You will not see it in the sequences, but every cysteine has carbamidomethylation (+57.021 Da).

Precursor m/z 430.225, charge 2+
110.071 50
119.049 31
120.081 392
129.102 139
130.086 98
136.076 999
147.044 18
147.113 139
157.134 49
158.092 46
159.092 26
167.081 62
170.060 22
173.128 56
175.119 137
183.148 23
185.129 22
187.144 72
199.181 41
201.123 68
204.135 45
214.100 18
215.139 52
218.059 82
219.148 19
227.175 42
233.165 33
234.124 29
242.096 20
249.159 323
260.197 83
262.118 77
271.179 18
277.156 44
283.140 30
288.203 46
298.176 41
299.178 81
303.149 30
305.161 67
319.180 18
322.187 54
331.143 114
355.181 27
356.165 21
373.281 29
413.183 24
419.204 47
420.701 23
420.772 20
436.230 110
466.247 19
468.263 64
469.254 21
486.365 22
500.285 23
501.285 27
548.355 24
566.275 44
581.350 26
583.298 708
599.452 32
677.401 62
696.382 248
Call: YLHGQNK [favoured, 70%]
Observed mass: 858.435 Da
Peak identities:
mz,ion
147.11,y1+
583.30,y5+
696.38,y6+
277.16,b2+
129.10,y1-H2O+
130.09,y1-NH3+
566.28,y5-NH3+
249.16,a2+
436.23,internal LHGQ
110.07,H immonium
136.08,Y immonium

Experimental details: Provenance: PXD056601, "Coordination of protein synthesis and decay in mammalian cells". Taxonomy: Mus musculus. The digest was prepared with trypsin. Instrument used: Orbitrap Exploris 480. Fragmentation used: HCD.